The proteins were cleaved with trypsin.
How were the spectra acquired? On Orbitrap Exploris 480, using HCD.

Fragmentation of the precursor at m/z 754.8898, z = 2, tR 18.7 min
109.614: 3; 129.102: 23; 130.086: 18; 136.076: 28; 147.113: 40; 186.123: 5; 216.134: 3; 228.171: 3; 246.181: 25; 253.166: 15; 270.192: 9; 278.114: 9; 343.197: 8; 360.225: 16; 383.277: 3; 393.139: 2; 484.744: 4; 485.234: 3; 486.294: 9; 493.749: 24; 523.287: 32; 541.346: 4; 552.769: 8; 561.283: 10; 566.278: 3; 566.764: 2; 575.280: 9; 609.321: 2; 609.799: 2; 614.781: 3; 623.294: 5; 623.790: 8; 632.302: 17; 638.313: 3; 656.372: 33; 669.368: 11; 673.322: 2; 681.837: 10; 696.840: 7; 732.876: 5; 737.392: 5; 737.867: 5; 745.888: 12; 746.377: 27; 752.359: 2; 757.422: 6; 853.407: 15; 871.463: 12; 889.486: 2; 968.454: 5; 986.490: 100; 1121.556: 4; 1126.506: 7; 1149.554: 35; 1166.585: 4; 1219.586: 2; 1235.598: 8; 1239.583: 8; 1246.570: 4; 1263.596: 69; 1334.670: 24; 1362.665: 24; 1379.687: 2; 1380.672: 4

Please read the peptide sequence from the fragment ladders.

The precursor ion at m/z 754.8898 carries charge 2+, so its neutral mass is 1507.765 Da.

The y-ion series, read from the C-terminus, with a start of 19.018 (water plus a proton):
y1 147.113: +128.095 = K
y2 246.181: +99.068 = V
y3 360.225: +114.044 = N
y4 523.287: +163.062 = Y
y5 638.313: +115.026 = D
y6 752.359: +114.046 = N
y7 853.407: +101.048 = T
y(n) 1126.506: +273.099 = maybe S + W; order not shown
y(n) 1239.583: +113.077 = L/I
Subtract the last y ion from the whole peptide (MH+): 269.19 = maybe L/I + R; order not shown

Reading from the N-terminal end, the b series starts at a proton (1.007):
b2 270.192: +269.185 = maybe L/I + R; order not shown
b3 383.277: +113.085 = L/I
b5 541.346: +158.069 = maybe A + S, or G + T; order not shown
b6 656.372: +115.026 = D
b7 757.422: +101.050 = T
b8 871.463: +114.041 = N
b9 986.490: +115.027 = D
b10 1149.554: +163.064 = Y
b11 1263.596: +114.042 = N
b12 1362.665: +99.069 = V
Remainder from the last b ion to MH+ minus water: 128.10 = K

Combined: [269.185]L[158.069]DTNDYNVK. These steps give only the mass of each gap. Read L as L or I.

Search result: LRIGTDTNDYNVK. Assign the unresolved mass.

269.185 = LR (calculated 269.185)
158.069 = GT (calculated 158.069)
Whole peptide: calculated 1507.763 Da, measured 1507.765.

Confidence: near certain
Assignments: 129.102 y(1)-18 | 130.086 y(1)-17 | 136.076 immonium Y | 147.113 y(1) | 228.171 y(2)-18 | 246.181 y(2) | 253.166 b(2)-17 | 270.192 b(2) | 278.114 int(YN) | 343.197 y(3)-17 | 360.225 y(3) | 383.277 b(3) | 393.139 int(NDY) | 484.744 b(9)-18^2 | 485.234 b(9)-17^2 | 493.749 b(9)^2 | 523.287 y(4) | 541.346 b(5) | 566.278 b(10)-18^2 | 566.764 b(10)-17^2 | 575.280 b(10)^2 | 623.294 b(11)-18^2 | 623.790 b(11)-17^2 | 632.302 b(11)^2 | 638.313 y(5) | 656.372 b(6) | 673.322 b(12)-17^2 | 681.837 b(12)^2 | 745.888 precursor-18^2 | 746.377 precursor-17^2 | 752.359 y(6) | 757.422 b(7) | 853.407 y(7) | 871.463 b(8) | 986.490 b(9) | 1121.556 a(10) | 1126.506 y(10) | 1149.554 b(10) | 1235.598 a(11) | 1239.583 y(11) | 1246.570 b(11)-17 | 1263.596 b(11) | 1334.670 a(12) | 1362.665 b(12)